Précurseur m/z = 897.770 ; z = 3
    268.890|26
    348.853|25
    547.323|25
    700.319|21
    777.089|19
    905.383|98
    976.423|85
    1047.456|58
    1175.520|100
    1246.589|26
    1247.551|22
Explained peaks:
y9 905.383
y10 +A 976.423
y11 +A 1047.456
y13 +GA 1175.520
b5 547.323
Suggested sequence: KFATVPTGGASSAAAGAAGAAAGGDAAEEEK (0.60)

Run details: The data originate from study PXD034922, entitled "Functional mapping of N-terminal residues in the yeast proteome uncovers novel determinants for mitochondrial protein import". Organism of origin: Saccharomyces cerevisiae. Sample details: strain: BY4741; material: cells; genotype: NAT3-protein A tagged; treatment: bait Nat3p (NatB); extract: IgG affinity purification of translating ribosomes (sel-TRAP). The digest was prepared with trypsin. Note that the data were acquired on Q Exactive with HCD fragmentation.